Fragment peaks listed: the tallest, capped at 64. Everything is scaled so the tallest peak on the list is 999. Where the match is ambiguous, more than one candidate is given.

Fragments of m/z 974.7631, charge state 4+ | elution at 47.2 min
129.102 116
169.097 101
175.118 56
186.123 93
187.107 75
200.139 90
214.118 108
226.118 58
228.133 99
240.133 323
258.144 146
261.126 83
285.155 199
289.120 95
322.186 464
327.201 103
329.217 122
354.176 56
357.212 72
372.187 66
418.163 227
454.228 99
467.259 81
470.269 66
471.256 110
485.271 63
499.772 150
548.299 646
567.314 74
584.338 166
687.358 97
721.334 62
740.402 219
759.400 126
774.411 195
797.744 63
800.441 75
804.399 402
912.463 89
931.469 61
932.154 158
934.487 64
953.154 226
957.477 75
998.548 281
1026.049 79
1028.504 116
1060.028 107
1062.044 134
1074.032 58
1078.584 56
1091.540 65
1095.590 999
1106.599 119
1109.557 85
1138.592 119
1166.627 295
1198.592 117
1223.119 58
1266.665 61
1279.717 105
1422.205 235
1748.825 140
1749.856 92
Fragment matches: y1 (175.118), y2 (322.186), y5 (687.358), y6 (800.441), y8 2+ (499.772), y9 (1095.590), y9 2+ (548.299), y10 (1166.627), y11 (1279.717), y18 2+ (1062.044), y24 2+ (1422.205), b2 (187.107), b3 (258.144), b4 (357.212), b5 (471.256), b6 (584.338), b26 3+ (934.487), b2-H2O (169.097), b3-H2O (240.133), b5-NH3 (454.228), b6-NH3 (567.314), a4 (329.217), internal GK (186.123), internal NI-CO (200.139), internal VN (214.118), internal NI (228.133), internal AVN (285.155), internal VNI (327.201), internal SAVN (372.187), internal PSFC[Carbamidomethyl]TK (721.334)
Interpretation: VSAVNIVGQGKPSFC[Carbamidomethyl]TKPITC[Carbamidomethyl]KDELAPPTLHLDFR (confidence 90%)
Formula: C173H279N47O51S2 | Monoisotopic mass: 3895.0125 Da | Precursor mass error: +2.8 ppm | Intensity explained: 58% | Protein: Titin (TTN, Q8WZ42) | Protein positions: 17718-17752 | Precursor neutral mass: 3895.023 Da | Residues whose order the peaks leave open: V1-S2, V7-K11, P12-K17, P18-E24, P28-T29, H31-D33

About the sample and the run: The sample analysed here came from Homo sapiens. Sample details: clinical group: histologically normal; time: fetal; material: heart; extract: basic reversed-phase peptide fractionation; method: basic reversed-phase fractionation, LTQ Orbitrap Elite; fraction: 17. Cleavage enzyme: trypsin. MS2 fragmentation method: HCD.